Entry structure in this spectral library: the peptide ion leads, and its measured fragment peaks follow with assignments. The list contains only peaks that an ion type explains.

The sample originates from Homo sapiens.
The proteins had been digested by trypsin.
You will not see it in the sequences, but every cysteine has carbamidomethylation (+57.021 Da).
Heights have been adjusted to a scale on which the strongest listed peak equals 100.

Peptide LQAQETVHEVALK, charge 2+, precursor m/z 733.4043
129.102,8 <y1-H2O>
130.087,14 <y1-NH3>
147.112,25 <y1>
200.103,16 <int(QA)>
225.123,31 <b2-NH3>
242.149,100 <b2>
242.187,5 <y2-H2O>
260.196,15 <y2>
313.187,27 <b3>
331.234,27 <y3>
430.302,14 <y4>
467.225,5 <int(ETVH)>
559.344,13 <y5>
568.801,6 <y10-NH3^2>
612.833,17 <y11^2>
668.350,18 <y12-NH3^2>
696.402,42 <y6>
896.515,26 <y8>
1007.548,7 <y9-H2O>
1025.557,35 <y9>
1036.508,7 <b9>
1136.601,14 <y10-NH3>
1153.617,17 <y10>
1206.615,13 <b11>
1224.655,66 <y11>
Conf.: 99%

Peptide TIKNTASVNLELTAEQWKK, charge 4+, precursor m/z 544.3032
129.102,49 <y1-H2O>
147.113,15 <y1>
159.113,41 <int(SV-CO)>
187.108,10 <int(SV)>
187.144,100 <a2>
200.139,42 <int(NL-CO)>
215.139,36 <b2>
228.134,42 <int(NL)>
243.134,11 <int(LE)>
301.150,11 <int(SVN)>
315.184,10 <b6^2>
357.178,13 <int(NLE)>
461.286,12 <y3>
502.276,10 <y8^2>
558.317,13 <b5>
680.372,17 <y11^2>
718.386,13 <y5>
789.426,41 <y6>
890.479,48 <y7>
1003.558,18 <y8>
1132.596,14 <y9>
Conf.: 99%